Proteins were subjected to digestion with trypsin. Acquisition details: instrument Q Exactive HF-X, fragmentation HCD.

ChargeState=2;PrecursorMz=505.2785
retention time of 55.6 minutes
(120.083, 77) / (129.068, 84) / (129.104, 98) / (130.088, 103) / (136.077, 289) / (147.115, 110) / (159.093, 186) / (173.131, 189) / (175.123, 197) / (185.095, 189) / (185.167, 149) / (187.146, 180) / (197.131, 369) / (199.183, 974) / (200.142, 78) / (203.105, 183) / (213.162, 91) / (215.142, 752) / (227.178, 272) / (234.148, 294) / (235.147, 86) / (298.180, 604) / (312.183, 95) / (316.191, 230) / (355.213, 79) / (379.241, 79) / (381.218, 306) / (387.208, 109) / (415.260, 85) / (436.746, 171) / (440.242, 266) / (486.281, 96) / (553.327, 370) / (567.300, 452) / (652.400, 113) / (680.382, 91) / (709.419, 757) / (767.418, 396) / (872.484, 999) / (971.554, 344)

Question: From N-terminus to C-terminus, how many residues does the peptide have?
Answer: Peptide length = 8 residues.

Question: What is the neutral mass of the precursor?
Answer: Take the m/z, subtract 1.00728, multiply what remains by 2, and you get 1008.542 Da.

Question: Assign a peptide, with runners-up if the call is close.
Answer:
  EISLWFSK [almost certain]

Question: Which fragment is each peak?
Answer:
imm(F): 120.083
y1-H2O: 129.104
y1-NH3: 130.088
y1: 147.115
imm(W): 159.093
a2: 215.142
y2: 234.148
y3: 381.218
int. SLW: 387.208
y4: 567.300
y5: 680.382
y6: 767.418
Further peaks fit a co-eluting peptide: LLTTLVYGVIQHR, 3+, precursor 504.98. Ions: y1 175.123, b2 227.178, y2 312.183, y3 440.242, y4 553.327, y5 652.400, y6 709.419, y7 872.484, y8 971.554